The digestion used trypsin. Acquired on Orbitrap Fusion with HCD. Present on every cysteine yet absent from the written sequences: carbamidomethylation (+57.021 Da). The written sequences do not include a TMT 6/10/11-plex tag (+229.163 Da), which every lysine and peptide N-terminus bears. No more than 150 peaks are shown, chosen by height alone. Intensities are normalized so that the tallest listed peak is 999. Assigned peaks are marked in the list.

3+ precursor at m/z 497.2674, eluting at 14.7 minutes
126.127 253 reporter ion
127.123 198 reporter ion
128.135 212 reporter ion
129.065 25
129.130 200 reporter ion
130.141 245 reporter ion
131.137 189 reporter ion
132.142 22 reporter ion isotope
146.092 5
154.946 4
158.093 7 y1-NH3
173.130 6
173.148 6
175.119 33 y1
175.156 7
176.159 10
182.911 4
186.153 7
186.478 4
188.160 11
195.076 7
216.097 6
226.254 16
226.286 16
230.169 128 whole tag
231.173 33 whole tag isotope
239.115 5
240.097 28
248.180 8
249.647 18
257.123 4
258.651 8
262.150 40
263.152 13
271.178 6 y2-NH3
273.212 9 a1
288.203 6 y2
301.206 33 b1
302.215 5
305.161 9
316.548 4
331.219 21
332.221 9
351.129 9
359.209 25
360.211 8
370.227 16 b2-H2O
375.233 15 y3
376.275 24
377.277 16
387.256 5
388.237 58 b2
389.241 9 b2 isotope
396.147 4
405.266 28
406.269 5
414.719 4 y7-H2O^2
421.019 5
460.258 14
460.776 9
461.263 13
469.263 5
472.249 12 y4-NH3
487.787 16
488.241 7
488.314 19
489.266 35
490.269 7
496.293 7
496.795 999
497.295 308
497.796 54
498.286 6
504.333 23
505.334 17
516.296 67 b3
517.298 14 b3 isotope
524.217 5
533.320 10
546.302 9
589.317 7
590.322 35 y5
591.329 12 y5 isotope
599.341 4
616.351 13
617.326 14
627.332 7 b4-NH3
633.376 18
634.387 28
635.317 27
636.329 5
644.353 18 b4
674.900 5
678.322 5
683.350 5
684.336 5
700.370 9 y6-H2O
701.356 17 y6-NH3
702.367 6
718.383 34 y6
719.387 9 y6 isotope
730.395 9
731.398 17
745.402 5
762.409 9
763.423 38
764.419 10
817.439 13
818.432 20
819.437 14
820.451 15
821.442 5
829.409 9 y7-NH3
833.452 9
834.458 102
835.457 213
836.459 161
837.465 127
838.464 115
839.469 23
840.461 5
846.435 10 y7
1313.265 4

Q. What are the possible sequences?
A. ASQQQQTNSIR
Confidence: 99%

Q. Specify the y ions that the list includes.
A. y1, y2, y3, y5, y6 and y7.

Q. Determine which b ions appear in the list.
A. b1, b2, b3 and b4.

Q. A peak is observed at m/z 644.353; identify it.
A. m/z 644.353 is identified as b4, representing the first 4 residues (ASQQ), charge 1+.